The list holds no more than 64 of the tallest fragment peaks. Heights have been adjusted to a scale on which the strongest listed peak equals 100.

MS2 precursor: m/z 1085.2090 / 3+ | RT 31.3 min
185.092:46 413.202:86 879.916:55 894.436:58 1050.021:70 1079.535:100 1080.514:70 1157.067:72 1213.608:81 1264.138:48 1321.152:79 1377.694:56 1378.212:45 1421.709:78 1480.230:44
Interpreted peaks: y20(2+) 1157.067, y21(2+) 1213.608, y22(2+) 1264.138, y23(2+) 1321.152, y24(2+) 1377.694, b2 185.092, b4 413.202, precursor-NH3(3+) 1079.535
Assignment: PSLDSLNTLNTLQVGNQTYHYFSLTEAAR
How sure: probable
Alternative assignments: none found
Mods: none
Calculated monoisotopic mass: 3252.6051 Da
Error: +0.0 ppm
Bonds covered: 7 of 28
Stretches of unproven order: P1-S2, L3-D4, N10-R29

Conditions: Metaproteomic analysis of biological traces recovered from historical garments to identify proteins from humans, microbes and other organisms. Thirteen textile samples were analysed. The sample: material: biological traces on historical clothing; extract: SDS-PAGE single band, trypsin digest. The enzyme used for digestion was trypsin. Instrument of acquisition: Orbitrap Astral.